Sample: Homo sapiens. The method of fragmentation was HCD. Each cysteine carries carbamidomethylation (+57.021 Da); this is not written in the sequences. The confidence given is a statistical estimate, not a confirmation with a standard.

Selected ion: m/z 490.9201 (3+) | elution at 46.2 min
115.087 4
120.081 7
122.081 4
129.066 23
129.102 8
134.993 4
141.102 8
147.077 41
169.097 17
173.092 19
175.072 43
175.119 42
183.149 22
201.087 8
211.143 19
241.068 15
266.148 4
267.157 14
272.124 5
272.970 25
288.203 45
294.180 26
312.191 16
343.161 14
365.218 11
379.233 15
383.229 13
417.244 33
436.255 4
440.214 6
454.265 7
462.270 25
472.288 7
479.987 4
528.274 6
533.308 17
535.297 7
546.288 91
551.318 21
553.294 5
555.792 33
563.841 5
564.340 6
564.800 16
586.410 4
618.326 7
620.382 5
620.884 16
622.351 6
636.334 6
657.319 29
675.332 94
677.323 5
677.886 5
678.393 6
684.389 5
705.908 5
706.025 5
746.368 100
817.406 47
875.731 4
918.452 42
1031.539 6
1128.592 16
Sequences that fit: {"SSPAPLTAAEEELR": 0.99}
Theoretical neutral mass: 1469.7362 Da
Precursor error: +1.6 ppm
Cleavages seen: 12 of 13
Protein match: Twinfilin-1 (TWF1, Q12792)
Protein positions: 142-155
Protein's organism: Homo sapiens
Neutral mass: 1469.738 Da
Annotation:
| m/z | ion |
|---|---|
| 141.102 | int(PA-28) |
| 147.077 | a2 |
| 169.097 | int(PA) |
| 173.092 | int(TA) |
| 175.072 | b2 |
| 175.119 | y1 |
| 183.149 | int(PL-28) |
| 201.087 | int(AE) |
| 211.143 | int(PL) |
| 266.148 | int(PAP) |
| 272.124 | b3 |
| 288.203 | y2 |
| 294.180 | int(PLT-18) |
| 312.191 | int(PLT) |
| 343.161 | b4 |
| 379.233 | int(PAPL) |
| 383.229 | int(APLT) |
| 417.244 | y3 |
| 440.214 | b5 |
| 454.265 | int(PLTAA) |
| 528.274 | y4-18 |
| 546.288 | y4 |
| 551.318 | int(PAPLTA) |
| 553.294 | b6 |
| 555.792 | y10-18^2 |
| 564.800 | y10^2 |
| 636.334 | b7-18 |
| 657.319 | y5-18 |
| 675.332 | y5 |
| 746.368 | y6 |
| 817.406 | y7 |
| 918.452 | y8 |
| 1031.539 | y9 |
| 1128.592 | y10 |